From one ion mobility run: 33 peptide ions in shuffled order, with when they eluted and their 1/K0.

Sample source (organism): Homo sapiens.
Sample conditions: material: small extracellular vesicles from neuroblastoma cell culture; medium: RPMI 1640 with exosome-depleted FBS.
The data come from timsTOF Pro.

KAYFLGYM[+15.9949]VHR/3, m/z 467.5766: 20.3 min, 1/K0 0.783
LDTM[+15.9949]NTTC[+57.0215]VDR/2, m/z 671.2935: 12.8 min, 1/K0 0.952
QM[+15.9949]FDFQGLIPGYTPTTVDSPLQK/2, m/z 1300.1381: 51.0 min, 1/K0 1.316
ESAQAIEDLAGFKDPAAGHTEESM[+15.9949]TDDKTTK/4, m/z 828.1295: 27.8 min, 1/K0 1.025
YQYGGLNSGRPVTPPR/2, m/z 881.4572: 20.2 min, 1/K0 1.155
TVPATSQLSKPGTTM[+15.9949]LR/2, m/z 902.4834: 19.3 min, 1/K0 1.176
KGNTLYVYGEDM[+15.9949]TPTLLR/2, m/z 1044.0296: 34.1 min, 1/K0 1.195
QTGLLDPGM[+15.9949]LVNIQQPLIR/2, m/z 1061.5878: 50.3 min, 1/K0 1.204
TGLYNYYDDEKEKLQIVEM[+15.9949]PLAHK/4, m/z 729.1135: 35.0 min, 1/K0 0.936
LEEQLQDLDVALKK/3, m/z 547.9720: 32.9 min, 1/K0 0.817
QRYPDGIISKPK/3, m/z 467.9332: 13.8 min, 1/K0 0.785
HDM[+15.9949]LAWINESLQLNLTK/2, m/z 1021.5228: 45.4 min, 1/K0 1.186
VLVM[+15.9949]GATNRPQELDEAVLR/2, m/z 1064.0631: 30.0 min, 1/K0 1.253
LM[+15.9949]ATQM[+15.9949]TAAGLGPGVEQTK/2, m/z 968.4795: 22.1 min, 1/K0 1.145
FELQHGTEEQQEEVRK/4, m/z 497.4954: 13.8 min, 1/K0 0.794
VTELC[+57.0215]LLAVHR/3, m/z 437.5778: 30.7 min, 1/K0 0.749
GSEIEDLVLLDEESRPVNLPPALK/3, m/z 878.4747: 49.4 min, 1/K0 0.959
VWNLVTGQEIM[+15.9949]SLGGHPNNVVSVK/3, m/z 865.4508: 40.7 min, 1/K0 1.111
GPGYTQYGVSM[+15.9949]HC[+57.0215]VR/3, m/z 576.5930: 16.1 min, 1/K0 0.847
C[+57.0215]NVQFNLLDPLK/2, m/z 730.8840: 46.2 min, 1/K0 0.988
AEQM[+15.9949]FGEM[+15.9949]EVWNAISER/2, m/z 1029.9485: 41.0 min, 1/K0 1.170
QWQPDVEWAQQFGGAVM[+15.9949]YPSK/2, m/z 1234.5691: 45.9 min, 1/K0 1.273
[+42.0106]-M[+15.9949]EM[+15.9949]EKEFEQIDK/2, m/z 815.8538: 24.5 min, 1/K0 1.045
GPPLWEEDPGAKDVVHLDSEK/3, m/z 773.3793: 31.8 min, 1/K0 0.915
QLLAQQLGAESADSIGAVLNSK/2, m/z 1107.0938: 47.8 min, 1/K0 1.233
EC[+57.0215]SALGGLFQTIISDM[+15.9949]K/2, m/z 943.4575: 53.0 min, 1/K0 1.144
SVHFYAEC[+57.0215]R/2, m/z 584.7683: 14.2 min, 1/K0 0.898
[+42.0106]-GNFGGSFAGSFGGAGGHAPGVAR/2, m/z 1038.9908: 31.8 min, 1/K0 1.303
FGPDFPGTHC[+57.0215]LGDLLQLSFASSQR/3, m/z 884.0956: 54.2 min, 1/K0 0.974
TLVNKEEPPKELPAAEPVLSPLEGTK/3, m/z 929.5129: 33.7 min, 1/K0 1.008
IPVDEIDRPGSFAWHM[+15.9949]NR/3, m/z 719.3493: 29.8 min, 1/K0 0.951
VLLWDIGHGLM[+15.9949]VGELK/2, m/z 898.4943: 48.0 min, 1/K0 1.219
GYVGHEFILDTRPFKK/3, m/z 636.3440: 27.1 min, 1/K0 0.866